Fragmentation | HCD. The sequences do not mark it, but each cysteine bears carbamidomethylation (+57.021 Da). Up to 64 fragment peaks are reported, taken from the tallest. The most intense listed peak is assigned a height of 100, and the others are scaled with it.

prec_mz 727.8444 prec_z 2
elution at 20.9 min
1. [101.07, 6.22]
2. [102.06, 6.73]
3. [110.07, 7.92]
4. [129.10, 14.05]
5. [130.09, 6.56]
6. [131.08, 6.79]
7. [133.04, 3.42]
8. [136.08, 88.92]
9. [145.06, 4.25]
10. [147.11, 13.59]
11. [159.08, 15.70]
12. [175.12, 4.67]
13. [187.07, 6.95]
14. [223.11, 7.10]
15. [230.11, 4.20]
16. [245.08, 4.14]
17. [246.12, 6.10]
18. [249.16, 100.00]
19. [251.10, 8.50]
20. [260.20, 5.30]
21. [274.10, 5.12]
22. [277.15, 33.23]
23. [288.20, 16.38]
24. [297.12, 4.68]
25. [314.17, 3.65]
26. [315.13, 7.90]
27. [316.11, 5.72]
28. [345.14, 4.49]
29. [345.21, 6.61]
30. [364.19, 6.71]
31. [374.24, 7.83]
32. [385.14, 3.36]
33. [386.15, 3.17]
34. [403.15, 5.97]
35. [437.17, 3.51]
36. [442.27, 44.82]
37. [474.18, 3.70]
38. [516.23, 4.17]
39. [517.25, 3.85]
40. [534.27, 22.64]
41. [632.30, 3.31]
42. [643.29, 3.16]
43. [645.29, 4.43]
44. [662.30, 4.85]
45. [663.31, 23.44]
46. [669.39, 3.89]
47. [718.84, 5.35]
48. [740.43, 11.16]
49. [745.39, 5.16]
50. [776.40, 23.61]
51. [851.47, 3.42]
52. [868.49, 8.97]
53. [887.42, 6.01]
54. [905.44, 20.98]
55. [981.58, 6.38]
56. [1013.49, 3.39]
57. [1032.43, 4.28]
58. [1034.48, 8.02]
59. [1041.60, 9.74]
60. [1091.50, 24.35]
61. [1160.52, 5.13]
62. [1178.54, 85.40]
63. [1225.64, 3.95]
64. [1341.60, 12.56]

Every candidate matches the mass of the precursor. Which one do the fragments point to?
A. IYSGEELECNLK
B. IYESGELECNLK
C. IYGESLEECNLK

Which one? A, IYSGEELECNLK.

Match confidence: high
Interpreted peaks:
- 147.11: y1 +K
- 260.20: y2 +L
- 374.24: y3 +N
- 534.27: y4 +C
- 663.31: y5 +E
- 776.40: y6 +L
- 905.44: y7 +E
- 1034.48: y8 +E
- 1091.50: y9 +G
- 1178.54: y10 +S
- 1341.60: y11 +Y
- 277.15: b2 +IY
- 364.19: b3 +S
- 129.10: y1-H2O
- 130.09: y1-NH3
- 517.25: y4-NH3
- 887.42: y7-H2O
- 1160.52: y10-H2O
- 662.30: y11-H2O^2
- 249.16: a2
- 718.84: precursor-H2O^2
- 145.06: int. SG
- 187.07: int. GE
- 223.11: int. YS-CO
- 251.10: int. YS
- 274.10: int. SGE
- 316.11: int. GEE
- 403.15: int. SGEE
- 437.17: int. YSGE
- 102.06: imm. E
- 133.04: imm. C(cam)
- 136.08: imm. Y
Probable second peptide in the scan: SAADELQANLPPTK [z=2] - b2 159.08, b3 230.11, b4 345.14, y3 345.21, y4 442.27, b5 474.18, y6 669.39, y7 740.43, y8 868.49, y9 981.58, b10 1013.49, y11 1225.64